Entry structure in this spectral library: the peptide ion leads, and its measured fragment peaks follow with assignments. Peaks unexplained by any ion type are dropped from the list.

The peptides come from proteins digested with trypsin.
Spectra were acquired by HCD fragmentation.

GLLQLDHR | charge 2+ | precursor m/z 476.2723
110.072 : 50 immonium H
143.118 : 53 a2
158.092 : 7 y1-NH3
171.113 : 38 b2
175.119 : 69 y1
312.178 : 100 y2
326.164 : 5 y5-NH3 2+
427.207 : 6 y3
540.288 : 30 y4
651.322 : 5 y5-NH3
668.348 : 40 y5
781.431 : 31 y6
P(correct): 99%